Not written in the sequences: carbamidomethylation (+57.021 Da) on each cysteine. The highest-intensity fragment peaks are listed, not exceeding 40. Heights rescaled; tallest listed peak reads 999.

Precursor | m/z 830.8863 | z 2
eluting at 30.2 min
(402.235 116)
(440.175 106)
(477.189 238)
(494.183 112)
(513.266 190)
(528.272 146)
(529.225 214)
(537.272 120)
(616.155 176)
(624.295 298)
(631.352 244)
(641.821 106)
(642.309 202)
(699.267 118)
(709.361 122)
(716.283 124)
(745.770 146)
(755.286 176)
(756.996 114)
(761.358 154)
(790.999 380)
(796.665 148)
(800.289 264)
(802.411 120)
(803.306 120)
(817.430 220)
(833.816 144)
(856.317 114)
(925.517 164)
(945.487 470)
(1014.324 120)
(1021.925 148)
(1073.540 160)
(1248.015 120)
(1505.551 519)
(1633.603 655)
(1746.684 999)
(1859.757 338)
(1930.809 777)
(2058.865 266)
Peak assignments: 528.272: y8-H2O++; 537.272: y8++; 631.352: y5; 716.283: b6; 817.430: y6; 945.487: y7; 1073.540: y8
Best match: DETNQQQWQTQVR
Estimated confidence: 0.90
Next best: none
Chemical formula: C68H105N23O26
Matched intensity: 16%
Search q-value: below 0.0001
Precursor neutral mass: 1659.758 Da
Stretches of unproven order: D1-Q5, Q9-R13

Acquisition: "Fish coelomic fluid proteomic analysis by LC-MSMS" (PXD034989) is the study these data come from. Digestion enzyme: trypsin. Source instrument: timsTOF Pro.